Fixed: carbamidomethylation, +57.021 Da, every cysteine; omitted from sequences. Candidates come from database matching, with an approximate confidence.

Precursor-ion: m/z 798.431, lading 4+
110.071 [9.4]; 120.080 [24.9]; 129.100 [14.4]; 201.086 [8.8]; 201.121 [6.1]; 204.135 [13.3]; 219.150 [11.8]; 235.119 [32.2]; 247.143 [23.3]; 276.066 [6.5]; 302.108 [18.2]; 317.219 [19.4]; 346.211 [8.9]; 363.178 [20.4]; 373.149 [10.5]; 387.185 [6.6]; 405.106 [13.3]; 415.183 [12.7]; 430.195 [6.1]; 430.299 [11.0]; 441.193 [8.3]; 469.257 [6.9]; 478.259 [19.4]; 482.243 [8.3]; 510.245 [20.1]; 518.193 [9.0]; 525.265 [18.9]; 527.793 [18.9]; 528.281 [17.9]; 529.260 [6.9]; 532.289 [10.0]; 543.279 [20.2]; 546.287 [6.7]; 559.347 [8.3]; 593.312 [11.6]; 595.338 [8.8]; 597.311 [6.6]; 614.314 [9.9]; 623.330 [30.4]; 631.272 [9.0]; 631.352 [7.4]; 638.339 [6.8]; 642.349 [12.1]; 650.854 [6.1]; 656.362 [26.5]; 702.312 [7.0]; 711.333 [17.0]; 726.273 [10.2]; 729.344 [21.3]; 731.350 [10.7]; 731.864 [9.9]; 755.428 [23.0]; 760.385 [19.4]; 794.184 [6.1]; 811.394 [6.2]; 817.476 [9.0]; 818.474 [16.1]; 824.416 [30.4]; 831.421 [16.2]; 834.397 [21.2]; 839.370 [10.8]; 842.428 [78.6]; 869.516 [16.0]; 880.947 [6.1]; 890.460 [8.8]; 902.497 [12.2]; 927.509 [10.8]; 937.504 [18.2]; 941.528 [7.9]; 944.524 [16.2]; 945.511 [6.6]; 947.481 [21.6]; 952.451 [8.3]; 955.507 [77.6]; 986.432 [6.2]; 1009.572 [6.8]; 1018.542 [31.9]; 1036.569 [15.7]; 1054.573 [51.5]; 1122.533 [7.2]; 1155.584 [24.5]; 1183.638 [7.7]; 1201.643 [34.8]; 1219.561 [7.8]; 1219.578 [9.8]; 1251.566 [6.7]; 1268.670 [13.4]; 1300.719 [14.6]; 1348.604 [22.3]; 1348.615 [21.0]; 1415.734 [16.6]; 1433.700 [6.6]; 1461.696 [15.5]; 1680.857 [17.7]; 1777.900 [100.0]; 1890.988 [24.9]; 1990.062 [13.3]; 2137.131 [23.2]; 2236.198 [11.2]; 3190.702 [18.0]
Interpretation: EAVKDADLLVFVIPHQFIHAICDEIIGK
Estimated confidence: confident
Close rivals: none
Molecular formula: C147H232N36O41S; Theoretical neutral mass: 3189.6896 Da; Bond coverage: 20 of 27; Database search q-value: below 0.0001; Measured neutral mass: 3189.695 Da
Labelled peaks:
m/z 1777.900: y15
m/z 842.428: b8
m/z 955.507: b9
m/z 1054.573: b10
m/z 1201.643: b11
m/z 235.119: internal PH
m/z 824.416: b8-H2O
m/z 623.330: internal PHQFI
m/z 656.362: y6-H2O
m/z 120.080: immonium F
m/z 1890.988: y16
m/z 1155.584: y10
m/z 247.143: internal VF
m/z 2137.131: y18
m/z 947.481: y8
m/z 729.344: b7
m/z 834.397: y7
m/z 363.178: internal PHQ
m/z 543.279: b5
m/z 510.245: internal PHQF
m/z 760.385: internal PHQFIH
m/z 317.219: y3
m/z 478.259: b9(2+)
m/z 527.793: b10(2+)
m/z 525.265: b5-H2O
m/z 937.504: b9-H2O
m/z 3190.702: p
m/z 1680.857: y14
m/z 711.333: b7-H2O
m/z 1415.734: y12
m/z 1036.569: b10-H2O
m/z 1300.719: b12
m/z 1268.670: y11
m/z 204.135: y2
m/z 405.106: internal CDE
m/z 1990.062: y17
m/z 415.183: internal DADL
m/z 642.349: b12-NH3(2+)
m/z 219.150: internal VF-CO
m/z 593.312: y15(3+)
m/z 2236.198: y19
m/z 430.299: y4
m/z 614.314: b6
m/z 110.071: immonium H
m/z 518.193: internal ICDE
m/z 346.211: internal VFV
m/z 201.086: b2
m/z 559.347: y5
m/z 1183.638: b11-H2O
m/z 469.257: b9-H2O(2+)
m/z 1009.572: b18-H2O(2+)
m/z 276.066: internal CD
m/z 430.195: internal KDAD
m/z 650.854: b12(2+)
m/z 794.184: p-NH3(4+)
m/z 880.947: y15-NH3(2+)

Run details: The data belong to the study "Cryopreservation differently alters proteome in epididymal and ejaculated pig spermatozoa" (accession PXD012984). This sample is of Sus scrofa domesticus origin. The study compares the proteome of fresh and frozen-thawed boar spermatozoa taken from the cauda epididymis and from the ejaculate of the same boars, which differ in how well they survive freezing. Four sperm sources (fresh and frozen-thawed, epididymal and ejaculated) were quantified by SWATH with three technical replicates each. Sperm pellets extracted in urea/thiourea/CHAPS buffer, cleaned by 1D SDS-PAGE, in-gel trypsin digestion; nanoLC C18 180 min gradient on TripleTOF 5600, data-dependent acquisition for the spectral library and SWATH for quantification. Experimental condition: material: spermatozoa. The sample was digested using trypsin. Instrument for these spectra: TripleTOF 5600.